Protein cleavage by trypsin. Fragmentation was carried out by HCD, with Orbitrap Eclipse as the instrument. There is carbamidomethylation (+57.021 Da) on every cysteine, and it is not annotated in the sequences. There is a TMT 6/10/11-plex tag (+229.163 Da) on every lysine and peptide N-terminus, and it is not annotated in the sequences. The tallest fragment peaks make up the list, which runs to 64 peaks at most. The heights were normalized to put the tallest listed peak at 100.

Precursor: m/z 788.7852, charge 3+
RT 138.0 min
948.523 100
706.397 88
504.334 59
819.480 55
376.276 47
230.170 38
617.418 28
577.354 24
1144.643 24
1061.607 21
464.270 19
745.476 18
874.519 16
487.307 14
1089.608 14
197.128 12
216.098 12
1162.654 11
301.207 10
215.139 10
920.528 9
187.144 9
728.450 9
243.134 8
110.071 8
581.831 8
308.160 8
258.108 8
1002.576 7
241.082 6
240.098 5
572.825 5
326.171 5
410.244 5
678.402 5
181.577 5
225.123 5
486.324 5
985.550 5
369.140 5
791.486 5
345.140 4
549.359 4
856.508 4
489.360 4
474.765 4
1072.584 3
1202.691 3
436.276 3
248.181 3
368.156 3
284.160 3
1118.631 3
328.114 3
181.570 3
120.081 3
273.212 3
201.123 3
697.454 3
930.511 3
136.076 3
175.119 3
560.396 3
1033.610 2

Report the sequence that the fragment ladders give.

With a charge of 3+, the precursor at m/z 788.7852 amounts to 2363.334 Da as a neutral molecule.

y series from the C-terminal end, starting value H2O + H+ (19.018):
y1 376.276: +357.258 = K(+229.16)
y2 504.334: +128.058 = Q
y3 617.418: +113.084 = L/I
y4 745.476: +128.058 = Q
y5 874.519: +129.043 = E
y6 1002.576: +128.057 = Q
y7 1089.608: +87.032 = S
y8 1202.691: +113.083 = L/I
Step from the last y ion to MH+: 1161.65 = a gap that this step does not resolve

With a proton (1.007) as the starting point, the b ladder from the N-terminus reads:
b1 301.207: +300.200 = A with the terminal +229.16
b2 464.270: +163.063 = Y
b3 577.354: +113.084 = L/I
b4 706.397: +129.043 = E
b5 819.480: +113.083 = L/I
b6 948.523: +129.043 = E
b7 1061.607: +113.084 = L/I
b8 1162.654: +101.047 = T

This spectrum was matched to AYLELEITLSQEQIQK, which has a computed mass of 2363.335 Da. Note that the steps do not separate L from I.

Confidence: secure
What each peak is: 948.523: b6+; 706.397: b4+; 504.334: y2+; 819.480: b5+; 376.276: y1+; 230.170: tag ion; 617.418: y3+; 577.354: b3+; 1144.643: b8-H2O+; 1061.607: b7+; 464.270: b2+; 745.476: y4+; 874.519: y5+; 487.307: y2-NH3+; 1089.608: y7+; 197.128: int. IT-H2O; 216.098: int. SQ; 1162.654: b8+; 301.207: b1+; 215.139: int. IT; 920.528: a6+; 187.144: int. IT-CO; 728.450: y4-NH3+; 243.134: int. LE; 258.108: int. QE; 1002.576: y6+; 240.098: int. QE-H2O; 678.402: a4+; 225.123: int. LE-H2O; 486.324: y2-H2O+; 985.550: y6-NH3+; 791.486: a5+; 345.140: int. SQE; 549.359: a3+; 856.508: y5-H2O+; 1072.584: y7-NH3+; 1202.691: y8+; 436.276: a2+; 273.212: a1+; 201.123: int. LS; 930.511: b6-H2O+; 136.076: imm Y; 1033.610: a7+